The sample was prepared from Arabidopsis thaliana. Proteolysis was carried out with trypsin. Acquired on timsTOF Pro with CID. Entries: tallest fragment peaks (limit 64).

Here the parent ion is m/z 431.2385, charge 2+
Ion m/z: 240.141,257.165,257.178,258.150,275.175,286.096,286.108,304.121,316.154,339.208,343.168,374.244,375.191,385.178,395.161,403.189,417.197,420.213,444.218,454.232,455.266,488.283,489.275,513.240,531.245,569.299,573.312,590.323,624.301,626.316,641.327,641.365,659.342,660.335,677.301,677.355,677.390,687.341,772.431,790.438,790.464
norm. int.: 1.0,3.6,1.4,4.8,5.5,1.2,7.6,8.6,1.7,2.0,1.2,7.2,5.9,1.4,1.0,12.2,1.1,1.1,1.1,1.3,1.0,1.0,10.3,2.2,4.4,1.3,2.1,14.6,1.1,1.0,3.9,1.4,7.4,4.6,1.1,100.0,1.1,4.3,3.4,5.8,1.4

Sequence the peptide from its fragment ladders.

The precursor sits at m/z 431.2385 with charge 2+, so the neutral mass is 860.462 Da.

The y series is read from the C-terminus and starts from water plus a proton (19.018):
y2 275.175: +256.157 = a gap consistent with K + Q
y3 374.244: +99.069 = V
y4 489.275: +115.031 = D
y5 590.323: +101.048 = T
y6 677.355: +87.032 = S
y7 790.438: +113.083 = L/I
Last y -> MH+ (whole peptide): 71.03 = A

What the steps support is ALSTDV<256.157>; they leave the rest open. Each L may be isoleucine.

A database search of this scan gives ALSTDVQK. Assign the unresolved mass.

256.157 Da is QK, whose residues add up to 256.154.
Total: 860.460 Da calculated, 860.462 Da from the precursor.

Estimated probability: 0.99
Peak annotations: 257.165 is y2-H2O, 258.150 is y2-NH3, 275.175 is y2, 286.108 is STD-H2O internal, 304.121 is STD internal, 316.154 is TDV internal, 343.168 is DVQ internal, 374.244 is y3, 403.189 is STDV internal, 444.218 is TDVQ internal, 489.275 is y4, 569.299 is b6-H2O, 590.323 is y5, 659.342 is y6-H2O, 660.335 is y6-NH3, 677.355 is y6, 772.431 is y7-H2O, 790.438 is y7